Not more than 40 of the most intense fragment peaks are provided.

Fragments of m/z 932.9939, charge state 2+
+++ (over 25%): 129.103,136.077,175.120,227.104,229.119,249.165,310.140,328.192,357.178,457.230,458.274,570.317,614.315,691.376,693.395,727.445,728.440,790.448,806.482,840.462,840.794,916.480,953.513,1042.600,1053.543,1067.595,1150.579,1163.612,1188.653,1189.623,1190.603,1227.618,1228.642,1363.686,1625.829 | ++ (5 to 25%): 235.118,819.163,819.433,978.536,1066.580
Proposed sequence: (fo)-SLVEIIEHGLVDEQQK [speculative, 35%]; else another sequence or form [fair, 65%]
Neutral mass: 1863.973 Da
Matched peaks: 129.10 -> y_1-H2O, 229.12 -> b_2, 328.19 -> b_3, 457.23 -> b_4, 570.32 -> b_5, 916.48 -> y_8, 1053.54 -> y_9

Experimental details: Taxonomy: Homo sapiens. Pediatric focal segmental glomerulosclerosis patients were compared by steroid response to find proteins and pathways linked to steroid resistance. Formalin-fixed paraffin-embedded renal biopsies from steroid-sensitive and steroid-resistant patients were profiled by label-free LC-MS/MS proteomics. The protein sample was treated with trypsin for digestion. Mass spectrometer Q Exactive HF, fragmentation HCD.